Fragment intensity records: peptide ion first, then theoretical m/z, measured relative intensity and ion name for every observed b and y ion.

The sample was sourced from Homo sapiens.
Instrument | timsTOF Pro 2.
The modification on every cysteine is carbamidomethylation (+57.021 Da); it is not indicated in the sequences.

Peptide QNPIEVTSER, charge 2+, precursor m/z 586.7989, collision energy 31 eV
243.109/14 (b2)
340.162/21 (b3)
391.194/3 (y3)
453.246/12 (b4)
492.241/15 (y4)
582.288/19 (b5)
591.310/16 (y5)
720.352/31 (y6)
782.404/8 (b7)
833.436/11 (y7)
930.489/100 (y8)
1044.532/12 (y9)

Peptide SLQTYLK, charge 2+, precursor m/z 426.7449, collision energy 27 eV
260.197/48 (y2)
329.182/13 (b3)
423.260/17 (y3)
430.230/17 (b4)
524.308/64 (y4)
652.366/100 (y5)
765.451/19 (y6)

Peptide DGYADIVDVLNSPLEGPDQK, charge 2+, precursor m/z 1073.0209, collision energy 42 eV
336.119/27 (b3)
487.251/64 (y4)
522.183/52 (b5)
544.273/77 (y5)
635.267/98 (b6)
673.315/100 (y6)
734.336/91 (b7)
849.362/9 (b8)
883.452/57 (y8)
948.431/43 (b9)
970.484/46 (y9)
1061.515/37 (b10)
1084.527/25 (y10)
1197.611/71 (y11)
1262.590/36 (b12)
1411.706/10 (y13)
1472.727/28 (b14)
1510.775/9 (y14)
1658.791/9 (b16)

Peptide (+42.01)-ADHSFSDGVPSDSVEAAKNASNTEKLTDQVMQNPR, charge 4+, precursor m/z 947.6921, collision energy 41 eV
272.172/69 (y2)
366.141/43 (b3)
386.215/30 (y3)
453.173/46 (b4)
600.241/53 (b5)
601.303/37 (y10^2)
645.314/57 (y5)
665.351/48 (y11^2)
672.771/60 (b13^2)
687.273/95 (b6)
722.305/10 (b14^2)
729.872/42 (y12^2)
744.382/51 (y6)
802.300/82 (b7)
822.345/89 (b16^2)
859.322/65 (b8)
872.441/85 (y7)
880.933/77 (y15^2)
916.452/53 (y16^2)
958.390/81 (b9)
973.473/69 (y17^2)
978.932/50 (b19^2)
987.468/11 (y8)
1014.451/52 (b20^2)
1037.521/61 (y18^2)
1073.039/55 (y19^2)
1088.515/10 (y9)
1108.558/100 (y20^2)
1142.475/41 (b11)
1173.079/72 (y21^2)
1201.599/25 (y10)
1222.614/63 (y22^2)
1257.502/43 (b12)
1294.081/38 (b25^2)
1323.643/52 (y24^2)
1415.685/24 (y26^2)

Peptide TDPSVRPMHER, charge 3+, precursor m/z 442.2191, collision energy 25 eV
217.082/5 (b2)
304.162/2 (y2)
314.135/5 (b3)
401.167/2 (b4)
413.211/5 (y6^2)
441.220/3 (y3)
442.718/11 (b8^2)
462.745/4 (y7^2)
506.261/36 (y8^2)
511.248/5 (b9^2)
554.788/100 (y9^2)
572.261/5 (y4)
612.301/6 (y10^2)
669.314/10 (y5)

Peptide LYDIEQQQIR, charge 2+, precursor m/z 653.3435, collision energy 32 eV
277.155/40 (b2)
288.203/21 (y2)
392.182/53 (b3)
416.262/23 (y3)
505.266/17 (b4)
544.320/56 (y4)
634.308/45 (b5)
672.379/90 (y5)
762.367/21 (b6)
801.421/100 (y6)
890.425/8 (b7)
914.505/42 (y7)
1018.484/4 (b8)
1029.532/97 (y8)
1131.568/9 (b9)
1192.596/17 (y9)